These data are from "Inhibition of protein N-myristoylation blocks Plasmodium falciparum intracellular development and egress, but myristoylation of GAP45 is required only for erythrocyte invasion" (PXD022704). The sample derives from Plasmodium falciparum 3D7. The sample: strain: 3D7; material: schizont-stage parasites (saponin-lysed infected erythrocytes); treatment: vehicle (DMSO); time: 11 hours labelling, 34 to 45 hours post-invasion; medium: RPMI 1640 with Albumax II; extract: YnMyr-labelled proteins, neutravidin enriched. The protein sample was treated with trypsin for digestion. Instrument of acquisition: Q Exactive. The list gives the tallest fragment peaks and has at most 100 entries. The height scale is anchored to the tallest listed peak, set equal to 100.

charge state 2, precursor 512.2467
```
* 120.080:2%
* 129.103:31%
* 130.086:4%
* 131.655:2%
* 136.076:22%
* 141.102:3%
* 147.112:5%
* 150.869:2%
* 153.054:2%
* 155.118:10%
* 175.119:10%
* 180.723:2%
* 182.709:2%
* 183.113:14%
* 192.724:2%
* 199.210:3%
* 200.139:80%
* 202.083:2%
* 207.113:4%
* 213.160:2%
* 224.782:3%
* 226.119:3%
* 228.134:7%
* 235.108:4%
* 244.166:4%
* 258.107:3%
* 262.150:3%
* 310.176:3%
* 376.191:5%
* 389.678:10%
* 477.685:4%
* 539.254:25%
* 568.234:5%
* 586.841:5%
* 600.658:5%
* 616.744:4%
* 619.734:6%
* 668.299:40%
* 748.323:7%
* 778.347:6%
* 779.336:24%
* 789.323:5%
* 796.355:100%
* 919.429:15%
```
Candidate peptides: {"NIQEYNSR": "near certain"}
Modifications: none; Monoisotopic mass: 1022.4781 Da; Explained intensity: 68%; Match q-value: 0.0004; Protein's organism: Plasmodium falciparum
Fragment assignments: 136.076 -> immonium Y, 175.119 -> y1+, 200.139 -> a2+, 202.083 -> internal NS, 228.134 -> b2+, 258.107 -> internal QE, 262.150 -> y2+, 376.191 -> y3+, 389.678 -> y6-H2O++, 539.254 -> y4+, 668.299 -> y5+, 778.347 -> y6-H2O+, 779.336 -> y6-NH3+, 796.355 -> y6+